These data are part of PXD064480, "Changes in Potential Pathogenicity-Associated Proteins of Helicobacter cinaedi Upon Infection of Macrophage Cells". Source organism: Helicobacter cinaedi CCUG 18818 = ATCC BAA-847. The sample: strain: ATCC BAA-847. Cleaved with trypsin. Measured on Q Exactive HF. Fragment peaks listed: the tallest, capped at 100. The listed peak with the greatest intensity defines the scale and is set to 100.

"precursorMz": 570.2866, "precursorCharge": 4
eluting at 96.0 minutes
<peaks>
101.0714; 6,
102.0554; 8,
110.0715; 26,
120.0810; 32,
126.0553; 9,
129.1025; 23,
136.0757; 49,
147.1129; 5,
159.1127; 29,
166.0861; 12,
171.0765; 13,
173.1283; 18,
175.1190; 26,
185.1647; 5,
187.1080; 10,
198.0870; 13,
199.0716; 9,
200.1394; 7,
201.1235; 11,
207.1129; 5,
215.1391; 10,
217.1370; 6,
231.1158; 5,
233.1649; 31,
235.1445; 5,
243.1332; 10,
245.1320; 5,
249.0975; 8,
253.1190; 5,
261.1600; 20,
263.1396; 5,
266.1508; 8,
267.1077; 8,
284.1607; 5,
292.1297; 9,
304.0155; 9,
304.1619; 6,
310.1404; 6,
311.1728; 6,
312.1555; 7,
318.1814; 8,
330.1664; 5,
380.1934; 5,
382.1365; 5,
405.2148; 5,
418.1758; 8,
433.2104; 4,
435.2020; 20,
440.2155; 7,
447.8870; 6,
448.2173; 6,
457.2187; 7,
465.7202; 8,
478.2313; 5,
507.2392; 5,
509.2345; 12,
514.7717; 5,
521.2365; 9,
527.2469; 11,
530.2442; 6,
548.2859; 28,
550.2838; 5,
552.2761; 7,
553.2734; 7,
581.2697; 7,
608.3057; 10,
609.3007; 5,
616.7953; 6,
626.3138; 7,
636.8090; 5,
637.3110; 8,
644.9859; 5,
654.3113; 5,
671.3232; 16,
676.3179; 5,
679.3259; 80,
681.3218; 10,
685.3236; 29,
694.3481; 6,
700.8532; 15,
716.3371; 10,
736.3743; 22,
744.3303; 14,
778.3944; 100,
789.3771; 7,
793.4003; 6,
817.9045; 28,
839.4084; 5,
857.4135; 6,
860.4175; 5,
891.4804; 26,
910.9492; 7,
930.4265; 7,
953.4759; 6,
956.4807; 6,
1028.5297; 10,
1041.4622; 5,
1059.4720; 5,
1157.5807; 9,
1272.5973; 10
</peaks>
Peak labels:
- 175.1190: y1+ +R
- 304.1619: y2+ +E
- 435.2020: y3+ +M
- 548.2859: y4+ +I
- 679.3259: y5+ +M
- 778.3944: y6+ +V
- 891.4804: y7+ +I
- 1028.5297: y8+ +H
- 514.7717: y8++
- 1157.5807: y9+ +E
- 1272.5973: y10+ +D
- 636.8090: y10++
- 700.8532: y11++ +K
- 736.3743: y12++ +A
- 817.9045: y13++ +Y
- 910.9492: y15++ +SV
- 418.1758: y3-NH3+
- 198.0870: b2-H2O+
- 199.0716: b2-NH3+
- 311.1728: b3-H2O+
- 312.1555: b3-NH3+
- 440.2155: b4-H2O+
- 527.2469: b5-H2O+
- 626.3138: b6-H2O+
- 789.3771: b7-H2O+
- 860.4175: b8-H2O+
- 552.2761: b10-H2O++
- 616.7953: b11-H2O++
- 685.3236: b12-H2O++
- 857.4135: b15-NH3++
- 101.0714: a1+
- 159.1127: SV-CO internal
- 173.1283: SL-CO internal
- 187.1080: SV internal
- 200.1394: AK internal
- 201.1235: SL internal
- 215.1391: LE-CO internal
- 217.1370: MI-CO internal
- 231.1158: VM internal
- 235.1445: VY-CO internal
- 243.1332: LE internal
- 245.1320: MI internal
- 249.0975: EH-H2O internal
- 263.1396: VY internal
- 267.1077: EH internal
- 330.1664: SLE internal
- 380.1934: EHI internal
- 382.1365: DEH internal
- 478.2313: YAKD internal
- 102.0554: imm. E
- 110.0715: imm. H
- 136.0757: imm. Y
- 637.3110: y10++ isotope
Call: QSLESVYAKDEHIVMIMER
Assignment confidence: 0.99
PTMs: none | Precursor mass error: +1.7 ppm | Precursor neutral mass: 2277.117 Da